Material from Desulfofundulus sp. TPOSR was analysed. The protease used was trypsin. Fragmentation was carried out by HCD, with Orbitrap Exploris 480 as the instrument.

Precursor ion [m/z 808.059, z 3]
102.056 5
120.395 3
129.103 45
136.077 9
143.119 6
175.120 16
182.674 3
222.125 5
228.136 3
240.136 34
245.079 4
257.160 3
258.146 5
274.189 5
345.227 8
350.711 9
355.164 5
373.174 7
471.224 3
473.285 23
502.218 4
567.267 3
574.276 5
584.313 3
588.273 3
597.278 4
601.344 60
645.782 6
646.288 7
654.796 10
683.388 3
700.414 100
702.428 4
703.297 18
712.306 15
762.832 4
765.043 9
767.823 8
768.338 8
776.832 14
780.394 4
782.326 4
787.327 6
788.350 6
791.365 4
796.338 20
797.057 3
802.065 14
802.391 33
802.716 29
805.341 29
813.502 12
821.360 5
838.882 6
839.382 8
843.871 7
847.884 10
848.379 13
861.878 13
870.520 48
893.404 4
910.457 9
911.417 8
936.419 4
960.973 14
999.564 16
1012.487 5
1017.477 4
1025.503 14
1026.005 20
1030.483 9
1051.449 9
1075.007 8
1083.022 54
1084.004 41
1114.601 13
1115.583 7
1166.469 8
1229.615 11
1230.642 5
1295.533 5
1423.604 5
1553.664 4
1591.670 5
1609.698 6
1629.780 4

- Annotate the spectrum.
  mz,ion
175.120,y_1 +R
274.189,y_2 +V
345.227,y_3 +A
473.285,y_4 +Q
601.344,y_5 +Q
700.414,y_6 +V
350.711,y_6^2
813.502,y_7 +I
870.520,y_8 +G
999.564,y_9 +E
1114.601,y_10 +D
1229.615,y_11 +D
910.457,y_16^2
960.973,y_17^2 +T
1025.503,y_18^2 +E
1083.022,y_19^2 +D
765.043,y_20^3 +K
258.146,b_2 +EK
373.174,b_3 +D
502.218,b_4 +E
1030.483,b_9
597.278,b_10^2 +Y
654.796,b_11^2 +D
1423.604,b_12 +D
712.306,b_12^2
776.832,b_13^2 +E
805.341,b_14^2 +G
861.878,b_15^2 +I
911.417,b_16^2 +V
1075.007,b_19^2 +QQA
257.160,y_2-NH3
584.313,y_5-NH3
683.388,y_6-NH3
240.136,b_2-H2O
355.164,b_3-H2O
471.224,b_8-H2O^2
1012.487,b_9-H2O
588.273,b_10-H2O^2
645.782,b_11-H2O^2
703.297,b_12-H2O^2
767.823,b_13-H2O^2
1591.670,b_14-H2O
796.338,b_14-H2O^2
102.056,a_1
802.065,precursor-H2O^3
802.391,precursor-NH3^3
228.136,int. VQ
245.079,int. DE
136.077,Y immonium
646.288,b_11-H2O^2 13C
1026.005,y_18^2 13C

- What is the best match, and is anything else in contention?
  EKDETAREAYDDEGIVQQAVR [99%]